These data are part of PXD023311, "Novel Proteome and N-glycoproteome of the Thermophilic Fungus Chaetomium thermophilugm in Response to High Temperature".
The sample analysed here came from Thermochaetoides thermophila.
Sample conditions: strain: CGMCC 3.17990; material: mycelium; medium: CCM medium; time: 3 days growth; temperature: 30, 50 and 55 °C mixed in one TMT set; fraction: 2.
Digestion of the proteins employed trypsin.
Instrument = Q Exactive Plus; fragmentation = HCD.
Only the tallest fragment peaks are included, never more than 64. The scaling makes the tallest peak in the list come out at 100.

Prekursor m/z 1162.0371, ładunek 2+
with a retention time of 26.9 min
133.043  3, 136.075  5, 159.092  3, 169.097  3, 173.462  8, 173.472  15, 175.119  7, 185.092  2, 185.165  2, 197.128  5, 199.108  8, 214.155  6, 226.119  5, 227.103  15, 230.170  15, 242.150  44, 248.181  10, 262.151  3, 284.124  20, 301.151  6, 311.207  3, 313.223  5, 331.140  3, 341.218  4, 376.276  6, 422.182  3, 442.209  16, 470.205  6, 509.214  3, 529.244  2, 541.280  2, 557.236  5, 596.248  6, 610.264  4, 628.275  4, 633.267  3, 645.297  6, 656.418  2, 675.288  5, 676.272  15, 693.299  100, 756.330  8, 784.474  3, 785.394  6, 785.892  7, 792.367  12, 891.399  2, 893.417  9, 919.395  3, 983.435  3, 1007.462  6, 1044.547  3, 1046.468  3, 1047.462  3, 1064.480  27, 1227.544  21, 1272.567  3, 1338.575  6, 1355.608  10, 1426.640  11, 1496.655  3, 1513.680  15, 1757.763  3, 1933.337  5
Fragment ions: y1 = 175.119 | y2 = 262.151 | y3 = 422.182 | y4 = 509.214 | y5 = 596.248 | y6 = 693.299 | y7 = 792.367 | y8 = 893.417 | y9 = 1007.462 | y10 = 1064.480 | y11 = 1227.544 | y12 = 1355.608 | y13 = 1426.640 | y14 = 1513.680 | b3 = 242.150 | b4 = 341.218 | y6-H2O = 675.288 | y6-NH3 = 676.272 | y10-H2O = 1046.468 | y10-NH3 = 1047.462 | y12-NH3 = 1338.575 | y14-NH3 = 1496.655 | a3 = 214.155 | a4 = 313.223 | internal PS = 185.092 | internal VP = 197.128 | internal PE-CO = 199.108 | internal PE = 227.103 | internal PEG = 284.124 | internal GWS = 331.140 | internal PEGW = 470.205 | internal PEGWS = 557.236 | internal PEGWSA = 628.275 | imm(C(cam)) = 133.043 | imm(Y) = 136.075 | imm(W) = 159.092
Peptide matches:
1) AGIVPEGWSAQYGNTVPSSC(+57.02)SR - 0.99
Modified residues: carbamidomethylation on C20; Precursor error: -4.4 ppm; Explained intensity: 73%; Bonds covered: 16 of 21; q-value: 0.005; Species: Chaetomium thermophilum; Residues whose order the peaks leave open: A1-I3, P5-W8